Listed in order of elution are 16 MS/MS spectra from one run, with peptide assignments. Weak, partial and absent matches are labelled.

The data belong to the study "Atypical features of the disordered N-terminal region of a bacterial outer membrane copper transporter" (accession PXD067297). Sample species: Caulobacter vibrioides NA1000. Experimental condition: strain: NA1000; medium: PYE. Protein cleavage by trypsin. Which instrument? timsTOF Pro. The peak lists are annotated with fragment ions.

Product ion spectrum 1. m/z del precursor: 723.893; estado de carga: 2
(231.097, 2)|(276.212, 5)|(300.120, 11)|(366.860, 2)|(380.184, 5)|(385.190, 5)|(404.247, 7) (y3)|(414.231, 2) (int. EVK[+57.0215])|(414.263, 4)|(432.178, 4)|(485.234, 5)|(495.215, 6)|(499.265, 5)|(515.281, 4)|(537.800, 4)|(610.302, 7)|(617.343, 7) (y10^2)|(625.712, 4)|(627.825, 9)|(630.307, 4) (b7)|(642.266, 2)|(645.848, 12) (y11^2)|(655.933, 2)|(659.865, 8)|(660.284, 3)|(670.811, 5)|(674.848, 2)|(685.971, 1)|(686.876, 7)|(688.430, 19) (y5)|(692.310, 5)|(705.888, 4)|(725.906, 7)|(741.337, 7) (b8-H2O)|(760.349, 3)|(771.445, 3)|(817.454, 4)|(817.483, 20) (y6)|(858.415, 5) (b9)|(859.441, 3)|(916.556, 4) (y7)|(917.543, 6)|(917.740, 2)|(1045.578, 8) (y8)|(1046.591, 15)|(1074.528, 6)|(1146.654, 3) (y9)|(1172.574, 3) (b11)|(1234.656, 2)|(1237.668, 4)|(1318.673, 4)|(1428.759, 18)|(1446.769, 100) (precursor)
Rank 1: VGGSTEVEVK[+57.0215]EKK, probability 75%; something else, probability 25%

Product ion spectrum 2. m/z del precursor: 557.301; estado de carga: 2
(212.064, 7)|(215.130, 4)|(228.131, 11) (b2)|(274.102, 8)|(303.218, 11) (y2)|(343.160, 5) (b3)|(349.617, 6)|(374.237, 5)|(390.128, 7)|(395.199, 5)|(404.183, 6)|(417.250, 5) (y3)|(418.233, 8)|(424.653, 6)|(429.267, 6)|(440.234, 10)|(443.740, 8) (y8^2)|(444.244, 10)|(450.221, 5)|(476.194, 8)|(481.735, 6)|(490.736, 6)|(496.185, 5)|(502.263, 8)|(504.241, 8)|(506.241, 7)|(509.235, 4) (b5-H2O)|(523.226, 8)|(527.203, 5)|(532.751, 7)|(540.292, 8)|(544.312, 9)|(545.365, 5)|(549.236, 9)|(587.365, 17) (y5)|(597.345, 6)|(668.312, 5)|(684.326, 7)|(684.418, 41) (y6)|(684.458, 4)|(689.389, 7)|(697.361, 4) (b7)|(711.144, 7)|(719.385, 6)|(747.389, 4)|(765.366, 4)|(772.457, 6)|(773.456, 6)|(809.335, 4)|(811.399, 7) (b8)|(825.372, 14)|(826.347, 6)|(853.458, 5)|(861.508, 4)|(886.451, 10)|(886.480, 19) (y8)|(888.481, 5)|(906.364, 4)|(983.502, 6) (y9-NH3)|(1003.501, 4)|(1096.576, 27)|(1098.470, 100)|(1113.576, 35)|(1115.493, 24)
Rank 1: LNDSPAVNKR, probability 98%
Chemical formula: C46H80N16O16; Cleavages seen: 6 of 9; Protein: CelR-family transcriptional regulator (CCNA_02367, A0A0H3CA99); Order not shown by the fragments: L1-N2, A6-V7, K9-R10

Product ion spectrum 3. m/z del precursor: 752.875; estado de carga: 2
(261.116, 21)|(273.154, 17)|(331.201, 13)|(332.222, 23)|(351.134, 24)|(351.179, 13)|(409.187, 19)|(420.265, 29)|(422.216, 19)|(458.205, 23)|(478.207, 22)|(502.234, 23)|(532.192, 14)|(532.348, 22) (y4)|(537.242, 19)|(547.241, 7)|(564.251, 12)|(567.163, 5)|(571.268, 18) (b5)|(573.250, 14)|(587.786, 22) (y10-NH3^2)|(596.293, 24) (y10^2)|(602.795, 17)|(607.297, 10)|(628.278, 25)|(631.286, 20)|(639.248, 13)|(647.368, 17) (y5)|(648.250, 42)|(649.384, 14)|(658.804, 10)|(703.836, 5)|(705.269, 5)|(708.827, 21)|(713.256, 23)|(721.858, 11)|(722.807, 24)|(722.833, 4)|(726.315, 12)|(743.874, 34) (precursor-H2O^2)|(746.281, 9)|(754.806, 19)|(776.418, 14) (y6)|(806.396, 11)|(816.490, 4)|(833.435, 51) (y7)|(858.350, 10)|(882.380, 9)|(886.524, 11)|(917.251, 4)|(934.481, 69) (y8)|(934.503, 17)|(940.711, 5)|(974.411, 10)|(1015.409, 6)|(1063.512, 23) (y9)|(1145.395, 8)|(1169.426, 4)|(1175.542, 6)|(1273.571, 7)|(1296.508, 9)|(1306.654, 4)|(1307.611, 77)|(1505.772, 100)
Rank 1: VVDQETGEDLSK[+57.0215]K, probability 70%; VVDQETGEDLSKK[+57.0215], probability 5%; something else, probability 25%
The site of the modification is ambiguous.

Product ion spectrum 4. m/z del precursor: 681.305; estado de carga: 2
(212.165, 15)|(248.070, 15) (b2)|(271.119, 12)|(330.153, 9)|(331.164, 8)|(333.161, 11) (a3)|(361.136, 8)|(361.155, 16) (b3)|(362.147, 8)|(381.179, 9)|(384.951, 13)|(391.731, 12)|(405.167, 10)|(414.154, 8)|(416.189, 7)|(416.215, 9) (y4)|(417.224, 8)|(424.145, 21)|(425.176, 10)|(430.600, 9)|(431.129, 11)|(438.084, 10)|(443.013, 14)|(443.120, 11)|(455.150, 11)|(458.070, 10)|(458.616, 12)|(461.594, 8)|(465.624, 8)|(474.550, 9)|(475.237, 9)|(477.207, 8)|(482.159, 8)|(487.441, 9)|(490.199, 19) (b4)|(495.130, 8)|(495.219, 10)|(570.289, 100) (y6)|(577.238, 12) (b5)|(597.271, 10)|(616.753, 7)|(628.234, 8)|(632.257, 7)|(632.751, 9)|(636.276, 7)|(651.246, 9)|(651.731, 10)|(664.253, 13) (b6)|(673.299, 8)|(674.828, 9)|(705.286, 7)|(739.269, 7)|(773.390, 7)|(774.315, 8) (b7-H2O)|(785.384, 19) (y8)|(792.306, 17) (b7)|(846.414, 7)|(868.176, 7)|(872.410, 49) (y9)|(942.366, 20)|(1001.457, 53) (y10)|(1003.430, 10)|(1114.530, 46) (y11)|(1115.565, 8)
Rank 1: SC[+57.0215]LESSQPGPDGK, probability 99%
Chemical formula: C54H88N16O23S; Cleavages seen: 7 of 12; Protein: Uncharacterized protein (CCNA_00398, A0A0H3C6R0); Order not shown by the fragments: S1-C2, P8-G9, P10-K13

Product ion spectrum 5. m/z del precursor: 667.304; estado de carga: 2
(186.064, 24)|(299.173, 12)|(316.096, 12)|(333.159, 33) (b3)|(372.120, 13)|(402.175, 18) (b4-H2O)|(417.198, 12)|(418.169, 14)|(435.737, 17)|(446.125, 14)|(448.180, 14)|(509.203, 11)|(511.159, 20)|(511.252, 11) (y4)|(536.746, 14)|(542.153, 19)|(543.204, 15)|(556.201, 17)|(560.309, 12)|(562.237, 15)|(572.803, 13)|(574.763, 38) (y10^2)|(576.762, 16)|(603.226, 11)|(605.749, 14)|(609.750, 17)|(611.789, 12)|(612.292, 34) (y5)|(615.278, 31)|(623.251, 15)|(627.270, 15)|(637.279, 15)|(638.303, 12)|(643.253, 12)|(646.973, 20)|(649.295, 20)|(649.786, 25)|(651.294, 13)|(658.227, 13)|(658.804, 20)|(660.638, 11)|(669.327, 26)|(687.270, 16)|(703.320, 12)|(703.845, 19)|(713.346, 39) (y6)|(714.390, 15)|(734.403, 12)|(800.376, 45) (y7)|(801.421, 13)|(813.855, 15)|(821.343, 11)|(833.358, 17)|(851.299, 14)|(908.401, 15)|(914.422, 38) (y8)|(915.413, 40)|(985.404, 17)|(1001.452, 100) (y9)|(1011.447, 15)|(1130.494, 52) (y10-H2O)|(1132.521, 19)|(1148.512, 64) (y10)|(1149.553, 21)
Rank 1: NAFSNSTTNSYK, probability 99%
Chemical formula: C56H84N16O22; Cleavages seen: 7 of 11; Protein: Glutamine synthetase (glnA, A0A0H3C9D7); Order not shown by the fragments: N1-A2, N9-K12

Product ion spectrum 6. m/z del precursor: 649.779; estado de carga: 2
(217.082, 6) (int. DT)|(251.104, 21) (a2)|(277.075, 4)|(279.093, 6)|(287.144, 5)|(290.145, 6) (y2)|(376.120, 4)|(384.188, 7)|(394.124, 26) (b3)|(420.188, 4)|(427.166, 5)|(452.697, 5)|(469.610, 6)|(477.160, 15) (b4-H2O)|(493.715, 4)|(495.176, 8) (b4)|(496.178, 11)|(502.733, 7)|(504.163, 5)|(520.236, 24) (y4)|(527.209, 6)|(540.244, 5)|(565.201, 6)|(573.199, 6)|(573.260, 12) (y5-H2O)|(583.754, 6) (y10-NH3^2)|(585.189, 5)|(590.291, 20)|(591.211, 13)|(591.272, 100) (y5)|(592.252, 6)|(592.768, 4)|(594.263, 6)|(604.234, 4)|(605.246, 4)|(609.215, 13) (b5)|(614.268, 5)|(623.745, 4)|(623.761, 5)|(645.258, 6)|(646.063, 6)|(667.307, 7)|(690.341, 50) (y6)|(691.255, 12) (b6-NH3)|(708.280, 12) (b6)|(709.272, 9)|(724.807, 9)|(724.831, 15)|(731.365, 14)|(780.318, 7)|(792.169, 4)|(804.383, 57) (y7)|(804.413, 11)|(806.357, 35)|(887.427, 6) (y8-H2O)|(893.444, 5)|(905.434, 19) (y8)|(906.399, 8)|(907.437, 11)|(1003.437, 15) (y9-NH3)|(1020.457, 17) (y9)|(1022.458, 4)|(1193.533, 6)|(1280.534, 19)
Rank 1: DYDTNVATQ[+0.9840]DR, probability 98%
Chemical formula: C52H79N15O24; Cleavages seen: 7 of 10; Protein: Beta-barrel porin type 2 (CCNA_00162, A0A0H3C3X1); Order not shown by the fragments: D1-Y2, T8-Q9, D10-R11

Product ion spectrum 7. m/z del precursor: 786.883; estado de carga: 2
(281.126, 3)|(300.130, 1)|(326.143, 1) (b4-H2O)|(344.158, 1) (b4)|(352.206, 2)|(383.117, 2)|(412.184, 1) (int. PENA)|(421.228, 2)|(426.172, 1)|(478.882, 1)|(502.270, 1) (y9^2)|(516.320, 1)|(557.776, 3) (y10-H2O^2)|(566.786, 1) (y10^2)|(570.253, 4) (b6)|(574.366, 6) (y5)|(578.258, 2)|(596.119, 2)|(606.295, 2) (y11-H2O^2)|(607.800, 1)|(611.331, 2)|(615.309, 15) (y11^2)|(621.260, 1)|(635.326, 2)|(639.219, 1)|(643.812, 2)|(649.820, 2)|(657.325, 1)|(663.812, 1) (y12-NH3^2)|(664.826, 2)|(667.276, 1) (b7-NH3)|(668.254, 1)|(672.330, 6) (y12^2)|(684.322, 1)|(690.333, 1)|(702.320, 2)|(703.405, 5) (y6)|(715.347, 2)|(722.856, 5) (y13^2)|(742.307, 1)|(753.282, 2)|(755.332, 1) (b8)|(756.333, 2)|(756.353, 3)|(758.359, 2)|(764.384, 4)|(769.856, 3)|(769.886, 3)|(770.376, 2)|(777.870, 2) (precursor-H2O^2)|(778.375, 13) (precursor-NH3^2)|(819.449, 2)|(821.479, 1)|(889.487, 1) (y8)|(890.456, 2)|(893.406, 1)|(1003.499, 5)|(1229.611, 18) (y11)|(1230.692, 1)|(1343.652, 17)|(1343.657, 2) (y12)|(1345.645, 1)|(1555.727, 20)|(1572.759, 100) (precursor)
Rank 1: GATNPENADEGTIRK, probability 99%
Chemical formula: C63H105N21O26; Cleavages seen: 9 of 14; Protein: Nucleoside diphosphate kinase (ndk, B8GW43); Order not shown by the fragments: G1-A2, G11-K15

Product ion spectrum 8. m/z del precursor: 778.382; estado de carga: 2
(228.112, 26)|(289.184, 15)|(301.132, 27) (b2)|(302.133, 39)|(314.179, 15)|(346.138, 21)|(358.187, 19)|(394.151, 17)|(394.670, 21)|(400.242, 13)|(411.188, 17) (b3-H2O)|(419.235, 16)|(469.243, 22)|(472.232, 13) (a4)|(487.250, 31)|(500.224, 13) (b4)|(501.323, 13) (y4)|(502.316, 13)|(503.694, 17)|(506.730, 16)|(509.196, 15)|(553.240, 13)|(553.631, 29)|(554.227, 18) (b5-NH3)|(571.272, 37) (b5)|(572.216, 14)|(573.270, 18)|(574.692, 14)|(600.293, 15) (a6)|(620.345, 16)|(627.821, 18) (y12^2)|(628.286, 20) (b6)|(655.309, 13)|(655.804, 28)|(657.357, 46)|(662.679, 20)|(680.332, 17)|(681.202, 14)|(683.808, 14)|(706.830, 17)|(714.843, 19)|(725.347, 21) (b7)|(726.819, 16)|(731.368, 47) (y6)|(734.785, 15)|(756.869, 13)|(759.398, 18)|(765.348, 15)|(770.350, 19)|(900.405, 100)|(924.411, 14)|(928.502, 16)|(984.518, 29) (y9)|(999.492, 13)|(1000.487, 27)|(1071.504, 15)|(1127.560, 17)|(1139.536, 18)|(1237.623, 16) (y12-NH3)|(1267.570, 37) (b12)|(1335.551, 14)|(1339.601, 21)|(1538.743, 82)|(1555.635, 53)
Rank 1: HYQAAGPVDDNVLR with an M+1 precursor, probability 75%; HYQAAGPVDDNVLR[+0.9840], probability 10%; something else, probability 15%
The extra dalton could be deamidation or an isotope peak.
Protein: Deoxyhypusine synthase-like protein (CC_0359, Q9AB72)

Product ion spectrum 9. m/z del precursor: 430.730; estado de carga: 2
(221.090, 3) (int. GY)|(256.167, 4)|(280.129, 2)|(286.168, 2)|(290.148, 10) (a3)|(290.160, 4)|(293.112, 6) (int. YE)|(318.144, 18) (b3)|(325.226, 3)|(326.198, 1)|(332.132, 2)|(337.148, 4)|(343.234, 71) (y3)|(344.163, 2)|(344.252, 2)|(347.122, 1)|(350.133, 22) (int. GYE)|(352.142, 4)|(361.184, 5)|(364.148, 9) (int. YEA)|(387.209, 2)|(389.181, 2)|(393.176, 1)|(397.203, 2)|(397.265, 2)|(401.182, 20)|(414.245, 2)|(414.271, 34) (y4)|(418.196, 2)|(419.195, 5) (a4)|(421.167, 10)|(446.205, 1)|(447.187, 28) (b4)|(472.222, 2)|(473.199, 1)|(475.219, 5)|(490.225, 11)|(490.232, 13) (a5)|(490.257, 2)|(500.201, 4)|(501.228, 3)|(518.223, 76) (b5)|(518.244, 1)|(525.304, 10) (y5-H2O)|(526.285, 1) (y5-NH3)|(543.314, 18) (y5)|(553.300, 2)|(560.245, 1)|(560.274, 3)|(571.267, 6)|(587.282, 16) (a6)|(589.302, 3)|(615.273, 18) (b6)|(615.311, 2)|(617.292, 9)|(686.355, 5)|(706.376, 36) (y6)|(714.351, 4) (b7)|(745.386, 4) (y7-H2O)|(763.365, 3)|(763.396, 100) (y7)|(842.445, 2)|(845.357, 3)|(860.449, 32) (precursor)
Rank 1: PGYEAPVK, probability 99%
Chemical formula: C40H61N9O12; Cleavages seen: 7 of 7; Protein: Glutamine synthetase (glnA, A0A0H3C9D7); Order not shown by the fragments: none

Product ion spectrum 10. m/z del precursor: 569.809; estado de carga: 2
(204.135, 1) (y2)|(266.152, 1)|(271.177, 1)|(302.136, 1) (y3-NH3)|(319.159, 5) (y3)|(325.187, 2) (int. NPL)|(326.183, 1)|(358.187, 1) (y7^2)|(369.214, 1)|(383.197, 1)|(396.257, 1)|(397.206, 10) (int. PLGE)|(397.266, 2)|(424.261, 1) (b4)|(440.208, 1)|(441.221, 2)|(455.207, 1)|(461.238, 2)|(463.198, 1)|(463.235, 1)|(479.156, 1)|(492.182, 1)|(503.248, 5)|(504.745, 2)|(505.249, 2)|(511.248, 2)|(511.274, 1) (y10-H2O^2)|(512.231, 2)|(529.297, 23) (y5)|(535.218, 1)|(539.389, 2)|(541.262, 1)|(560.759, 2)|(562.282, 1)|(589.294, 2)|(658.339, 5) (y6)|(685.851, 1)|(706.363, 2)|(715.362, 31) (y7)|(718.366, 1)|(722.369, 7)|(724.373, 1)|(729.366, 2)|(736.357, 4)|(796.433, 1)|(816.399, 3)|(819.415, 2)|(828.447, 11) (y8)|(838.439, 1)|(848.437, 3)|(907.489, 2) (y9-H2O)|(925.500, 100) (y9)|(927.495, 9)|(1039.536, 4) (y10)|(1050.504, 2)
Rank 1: VNPLGEPIDGK, probability 99%
Chemical formula: C50H83N13O17; Cleavages seen: 8 of 10; Protein: ATP synthase subunit alpha (atpA, B8H5I2); Order not shown by the fragments: P7-I8, G10-K11

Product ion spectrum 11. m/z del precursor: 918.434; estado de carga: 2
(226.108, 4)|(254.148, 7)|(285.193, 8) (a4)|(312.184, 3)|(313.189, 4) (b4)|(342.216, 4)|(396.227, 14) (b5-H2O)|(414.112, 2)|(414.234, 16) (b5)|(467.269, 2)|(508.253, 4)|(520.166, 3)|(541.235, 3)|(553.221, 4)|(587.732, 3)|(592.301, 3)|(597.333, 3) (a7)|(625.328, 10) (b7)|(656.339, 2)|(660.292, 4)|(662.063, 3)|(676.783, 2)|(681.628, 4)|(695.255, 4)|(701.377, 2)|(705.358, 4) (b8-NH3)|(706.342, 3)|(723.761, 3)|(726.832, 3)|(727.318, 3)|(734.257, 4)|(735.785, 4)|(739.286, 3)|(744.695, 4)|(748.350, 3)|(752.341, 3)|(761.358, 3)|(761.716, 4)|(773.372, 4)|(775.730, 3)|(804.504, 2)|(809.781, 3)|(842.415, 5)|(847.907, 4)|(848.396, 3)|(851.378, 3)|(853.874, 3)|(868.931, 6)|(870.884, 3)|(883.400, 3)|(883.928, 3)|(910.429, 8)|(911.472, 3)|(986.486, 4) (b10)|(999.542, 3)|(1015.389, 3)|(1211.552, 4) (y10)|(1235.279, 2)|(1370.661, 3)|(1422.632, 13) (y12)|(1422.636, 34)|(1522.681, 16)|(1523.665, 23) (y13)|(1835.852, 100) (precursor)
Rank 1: AAGITPNPTYEEVC[+57.0215]TGR, probability 55%; something else, probability 45%

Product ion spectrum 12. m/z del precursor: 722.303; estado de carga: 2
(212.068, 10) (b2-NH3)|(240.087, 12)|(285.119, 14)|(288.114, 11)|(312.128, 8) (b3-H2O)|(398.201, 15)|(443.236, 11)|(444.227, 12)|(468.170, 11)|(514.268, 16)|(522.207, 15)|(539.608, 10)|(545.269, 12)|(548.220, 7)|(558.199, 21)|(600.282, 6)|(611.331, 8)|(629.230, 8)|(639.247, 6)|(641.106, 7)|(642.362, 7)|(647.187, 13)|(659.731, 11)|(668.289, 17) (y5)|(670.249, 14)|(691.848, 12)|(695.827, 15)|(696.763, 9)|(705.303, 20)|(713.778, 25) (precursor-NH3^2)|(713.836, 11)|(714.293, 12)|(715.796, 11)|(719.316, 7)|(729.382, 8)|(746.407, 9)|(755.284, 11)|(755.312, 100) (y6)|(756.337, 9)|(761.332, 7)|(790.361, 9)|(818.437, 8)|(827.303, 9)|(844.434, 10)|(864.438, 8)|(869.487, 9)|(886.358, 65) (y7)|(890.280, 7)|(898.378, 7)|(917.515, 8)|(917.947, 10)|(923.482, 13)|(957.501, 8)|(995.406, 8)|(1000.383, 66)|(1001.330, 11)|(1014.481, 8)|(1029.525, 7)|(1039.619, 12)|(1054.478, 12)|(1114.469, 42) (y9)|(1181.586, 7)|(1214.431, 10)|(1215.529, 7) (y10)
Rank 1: NNTLDMSFGQ[+0.9840]C[+57.0215]R, probability 85%; something else, probability 15%
Chemical formula: C57H90N18O22S2; Cleavages seen: 5 of 11; Protein: UrcA family protein (CCNA_03906, A0A0H3IFN4); Order not shown by the fragments: L4-D5, F8-R12

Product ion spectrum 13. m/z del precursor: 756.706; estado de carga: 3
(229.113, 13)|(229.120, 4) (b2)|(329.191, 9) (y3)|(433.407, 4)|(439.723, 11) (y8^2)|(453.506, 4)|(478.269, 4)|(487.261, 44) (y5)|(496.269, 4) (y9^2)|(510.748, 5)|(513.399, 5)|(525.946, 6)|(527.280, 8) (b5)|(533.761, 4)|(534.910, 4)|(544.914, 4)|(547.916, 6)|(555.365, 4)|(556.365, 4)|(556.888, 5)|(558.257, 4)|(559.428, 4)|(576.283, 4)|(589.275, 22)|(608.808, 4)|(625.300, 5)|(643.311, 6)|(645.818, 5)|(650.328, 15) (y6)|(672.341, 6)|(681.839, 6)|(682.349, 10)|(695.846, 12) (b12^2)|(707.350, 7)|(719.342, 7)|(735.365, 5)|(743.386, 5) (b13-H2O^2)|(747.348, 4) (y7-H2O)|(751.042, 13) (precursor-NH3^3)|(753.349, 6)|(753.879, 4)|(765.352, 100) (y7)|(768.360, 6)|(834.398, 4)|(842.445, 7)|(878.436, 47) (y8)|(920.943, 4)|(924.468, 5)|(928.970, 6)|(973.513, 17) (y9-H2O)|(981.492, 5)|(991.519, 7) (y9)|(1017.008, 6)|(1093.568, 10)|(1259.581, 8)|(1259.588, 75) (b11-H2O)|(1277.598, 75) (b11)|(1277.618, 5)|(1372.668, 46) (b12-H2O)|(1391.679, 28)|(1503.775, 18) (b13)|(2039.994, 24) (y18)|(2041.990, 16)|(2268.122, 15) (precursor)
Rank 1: VENALDKDYQTILN[+0.9840]YGTPGR, probability 90%
Chemical formula: C99H154N26O35; Cleavages seen: 8 of 19; Protein: Vitamin B12 receptor (CCNA_01826, A0A0H3C7I0); Order not shown by the fragments: V1-E2, N3-L5, D6-T11, G16-T17, P18-R20

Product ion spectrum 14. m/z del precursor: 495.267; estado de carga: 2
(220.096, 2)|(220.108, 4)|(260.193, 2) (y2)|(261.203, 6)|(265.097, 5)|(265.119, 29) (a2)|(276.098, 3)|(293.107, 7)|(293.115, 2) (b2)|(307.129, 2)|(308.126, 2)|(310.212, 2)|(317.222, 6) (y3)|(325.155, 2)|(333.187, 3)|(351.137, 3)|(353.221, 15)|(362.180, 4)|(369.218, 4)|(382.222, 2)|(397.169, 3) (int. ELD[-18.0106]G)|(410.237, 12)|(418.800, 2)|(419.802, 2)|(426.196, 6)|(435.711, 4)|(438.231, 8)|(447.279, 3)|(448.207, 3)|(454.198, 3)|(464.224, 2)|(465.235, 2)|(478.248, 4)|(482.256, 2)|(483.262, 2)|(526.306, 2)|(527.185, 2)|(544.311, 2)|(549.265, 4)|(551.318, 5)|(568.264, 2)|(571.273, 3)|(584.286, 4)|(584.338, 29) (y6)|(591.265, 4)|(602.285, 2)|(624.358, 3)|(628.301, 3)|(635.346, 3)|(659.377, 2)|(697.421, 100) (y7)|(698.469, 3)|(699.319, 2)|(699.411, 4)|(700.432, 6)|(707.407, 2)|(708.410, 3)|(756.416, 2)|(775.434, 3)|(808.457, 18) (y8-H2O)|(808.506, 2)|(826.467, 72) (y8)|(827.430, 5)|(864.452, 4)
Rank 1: YELD[-18.0106]GLGLK, probability 85%; something else, probability 15%
Chemical formula: C46H72N10O14; Cleavages seen: 5 of 8; Protein: TonB-dependent receptor (CCNA_00210, A0A0H3C4Q2); Order not shown by the fragments: D4-L6, L8-K9

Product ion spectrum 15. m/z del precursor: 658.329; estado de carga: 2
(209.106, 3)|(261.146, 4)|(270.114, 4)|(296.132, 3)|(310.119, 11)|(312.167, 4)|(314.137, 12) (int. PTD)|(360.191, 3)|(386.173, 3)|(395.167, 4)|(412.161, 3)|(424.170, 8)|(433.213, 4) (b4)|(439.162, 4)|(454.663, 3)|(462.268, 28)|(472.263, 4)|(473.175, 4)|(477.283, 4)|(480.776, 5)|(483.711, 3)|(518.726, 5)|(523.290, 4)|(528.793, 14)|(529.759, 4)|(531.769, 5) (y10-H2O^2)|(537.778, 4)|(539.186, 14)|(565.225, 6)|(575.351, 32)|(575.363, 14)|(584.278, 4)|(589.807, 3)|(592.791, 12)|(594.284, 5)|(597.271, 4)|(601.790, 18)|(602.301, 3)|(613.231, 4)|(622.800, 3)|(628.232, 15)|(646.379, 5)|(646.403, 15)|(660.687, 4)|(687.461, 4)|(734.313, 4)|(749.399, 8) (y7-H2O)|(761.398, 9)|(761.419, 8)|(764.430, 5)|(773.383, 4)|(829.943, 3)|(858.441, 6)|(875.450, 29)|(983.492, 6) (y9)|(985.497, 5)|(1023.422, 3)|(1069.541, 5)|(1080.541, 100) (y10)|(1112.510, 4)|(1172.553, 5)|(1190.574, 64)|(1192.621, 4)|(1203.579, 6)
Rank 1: AYPTDFVAAMTK with an M+1 precursor, probability 25%; something else, probability 75%

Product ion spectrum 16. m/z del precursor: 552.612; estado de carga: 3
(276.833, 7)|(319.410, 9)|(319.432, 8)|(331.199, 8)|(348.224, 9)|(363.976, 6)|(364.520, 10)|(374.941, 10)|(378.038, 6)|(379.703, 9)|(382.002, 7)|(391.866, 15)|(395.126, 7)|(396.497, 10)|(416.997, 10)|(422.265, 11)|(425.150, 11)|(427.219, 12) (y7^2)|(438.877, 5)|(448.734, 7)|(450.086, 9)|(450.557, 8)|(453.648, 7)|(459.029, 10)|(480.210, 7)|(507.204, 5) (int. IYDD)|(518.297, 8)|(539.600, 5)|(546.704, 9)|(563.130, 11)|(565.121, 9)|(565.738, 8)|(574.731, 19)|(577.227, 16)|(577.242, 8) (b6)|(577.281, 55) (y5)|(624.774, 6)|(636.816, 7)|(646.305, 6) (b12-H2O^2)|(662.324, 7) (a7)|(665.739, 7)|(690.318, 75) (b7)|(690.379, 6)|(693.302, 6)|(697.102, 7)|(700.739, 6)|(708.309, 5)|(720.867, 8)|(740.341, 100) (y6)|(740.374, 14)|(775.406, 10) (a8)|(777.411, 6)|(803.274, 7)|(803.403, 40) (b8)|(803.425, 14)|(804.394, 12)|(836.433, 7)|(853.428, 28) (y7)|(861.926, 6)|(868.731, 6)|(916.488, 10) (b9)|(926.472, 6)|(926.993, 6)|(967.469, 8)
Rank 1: DN[-17.0265]GLHGLIIYDDLSK, probability 35%; something else, probability 65%